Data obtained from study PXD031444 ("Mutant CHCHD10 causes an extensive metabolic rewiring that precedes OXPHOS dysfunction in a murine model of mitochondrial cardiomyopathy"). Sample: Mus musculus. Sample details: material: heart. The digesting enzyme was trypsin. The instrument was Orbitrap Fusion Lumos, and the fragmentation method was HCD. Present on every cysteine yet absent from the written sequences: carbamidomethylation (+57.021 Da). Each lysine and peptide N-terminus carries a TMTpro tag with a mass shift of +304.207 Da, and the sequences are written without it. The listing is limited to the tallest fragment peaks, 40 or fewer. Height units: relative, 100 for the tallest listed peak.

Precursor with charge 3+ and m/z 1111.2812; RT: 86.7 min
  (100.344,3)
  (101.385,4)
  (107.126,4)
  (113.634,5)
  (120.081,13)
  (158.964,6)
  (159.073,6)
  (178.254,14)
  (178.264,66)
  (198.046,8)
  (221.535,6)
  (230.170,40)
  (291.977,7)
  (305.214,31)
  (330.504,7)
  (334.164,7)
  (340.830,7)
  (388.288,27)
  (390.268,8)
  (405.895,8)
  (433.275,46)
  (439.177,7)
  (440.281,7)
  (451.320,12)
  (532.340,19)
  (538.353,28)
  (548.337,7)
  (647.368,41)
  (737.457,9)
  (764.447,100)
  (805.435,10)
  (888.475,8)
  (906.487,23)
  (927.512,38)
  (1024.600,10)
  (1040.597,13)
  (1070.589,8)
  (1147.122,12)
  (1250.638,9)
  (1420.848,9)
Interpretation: QVDGTTFQSIYSLDKLYPESK
Confidence: secure, 99%
Monoisotopic mass: 3330.8169 Da | Precursor mass error: +1.5 ppm | Intensity explained: 57% | Cleavages seen: 10 of 20 | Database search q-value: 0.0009 | Species: Mus musculus
Assigned peaks: 764.447 y4, 433.275 b1, 647.368 b3, 927.512 y5, 305.214 tag ion, 538.353 y2, 906.487 b6, 532.340 b2, 120.081 immonium F, 1040.597 y6, 451.320 y1, 805.435 b5, 1250.638 b9-H2O, 888.475 b6-H2O, 548.337 int. DK